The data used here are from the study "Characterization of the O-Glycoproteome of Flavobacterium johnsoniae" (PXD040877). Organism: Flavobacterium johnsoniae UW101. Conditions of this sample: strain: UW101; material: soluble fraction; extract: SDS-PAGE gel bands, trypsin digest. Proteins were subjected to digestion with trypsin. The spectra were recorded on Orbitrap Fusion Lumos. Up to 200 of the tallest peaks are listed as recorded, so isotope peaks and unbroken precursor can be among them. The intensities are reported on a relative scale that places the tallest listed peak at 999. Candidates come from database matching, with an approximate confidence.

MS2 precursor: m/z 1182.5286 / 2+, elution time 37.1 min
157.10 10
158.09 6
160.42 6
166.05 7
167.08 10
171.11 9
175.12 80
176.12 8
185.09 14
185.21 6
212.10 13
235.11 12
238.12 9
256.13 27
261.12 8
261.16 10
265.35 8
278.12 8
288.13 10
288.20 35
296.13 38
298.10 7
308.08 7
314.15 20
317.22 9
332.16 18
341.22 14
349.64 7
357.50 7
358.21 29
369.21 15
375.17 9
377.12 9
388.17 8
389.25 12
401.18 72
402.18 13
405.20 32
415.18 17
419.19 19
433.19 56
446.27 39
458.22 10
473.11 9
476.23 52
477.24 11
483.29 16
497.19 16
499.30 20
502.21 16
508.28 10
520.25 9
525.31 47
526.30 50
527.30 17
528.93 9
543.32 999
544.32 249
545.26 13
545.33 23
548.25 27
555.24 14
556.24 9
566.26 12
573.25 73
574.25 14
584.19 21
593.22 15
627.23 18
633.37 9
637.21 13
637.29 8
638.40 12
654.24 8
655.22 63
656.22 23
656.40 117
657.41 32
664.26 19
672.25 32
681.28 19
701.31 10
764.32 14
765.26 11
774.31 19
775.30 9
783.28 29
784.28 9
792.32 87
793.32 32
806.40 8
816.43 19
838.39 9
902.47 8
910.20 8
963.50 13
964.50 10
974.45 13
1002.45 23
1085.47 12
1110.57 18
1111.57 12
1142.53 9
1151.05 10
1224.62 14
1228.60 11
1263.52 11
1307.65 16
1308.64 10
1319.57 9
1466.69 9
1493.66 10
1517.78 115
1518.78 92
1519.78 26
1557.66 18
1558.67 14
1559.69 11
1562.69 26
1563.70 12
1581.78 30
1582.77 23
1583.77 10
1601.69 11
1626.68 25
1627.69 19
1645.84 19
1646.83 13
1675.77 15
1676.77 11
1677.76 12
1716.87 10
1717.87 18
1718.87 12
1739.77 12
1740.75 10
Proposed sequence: TGHHC(+47.98)AQPIM(+15.99)NFFC(+57.02)IPGTIR
Estimated confidence: 90%
Other contenders: none in contention
Modifications: trioxidation on C5, oxidation on M10 and carbamidomethylation on C14 | Molecular formula: C101H154N30O30S3 | Calculated monoisotopic mass: 2363.0609 Da | Intensity explained: 66% | Backbone bonds with an ion: 15 of 19 | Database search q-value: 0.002 | Protein match: Cysteine desulfurase (Fjoh_1178, A5FKQ2) | Residues: 358-377 | Neutral mass: 2363.043 Da | Order not fixed by the main ion series: T1-H3, P8-M10
Peak assignments: y5 at 543.32; y5 iso1 at 544.32; y6 at 656.40; y13-CH4SO at 1517.78; y13-CH4SO iso1 at 1518.78; y1 at 175.12; b6 at 655.22; b4 at 433.19; y5-NH3 at 526.30; y5-H2O at 525.31; y4 at 446.27; b3 at 296.13; y2 at 288.20; a4 at 405.20; y6 iso1 at 657.41; y13 at 1581.78; b7 at 783.28; int PGT at 256.13; y13-CH4SO iso2 at 1519.78; y5 iso2 at 545.33; y13 iso1 at 1582.77; b6 iso1 at 656.22; b5 at 584.19; y7 at 816.43; y14-CH4SO at 1645.84; a6 at 627.23; y9 at 1110.57; y15-CH4SO iso1 at 1717.87; y5-NH3 iso1 at 527.30; b4-H2O at 415.18; y11-CH4SO at 1307.65; int IPGT at 369.21; y10 at 1224.62; b6-H2O at 637.21; y14-CH4SO iso1 at 1646.83; y8 at 963.50; y3 at 389.25; y15-CH4SO iso2 at 1718.87; y6-H2O at 638.40; y9 iso1 at 1111.57; b7-H2O at 765.26; y13 iso2 at 1583.77; y8 iso1 at 964.50; y15-CH4SO at 1716.87; int PGT-H2O at 238.12; b7 iso1 at 784.28; int IM(+15.99)N at 375.17; y1 iso1 at 176.12; int IM(+15.99) at 261.12; b3-H2O at 278.12; y1-NH3 at 158.09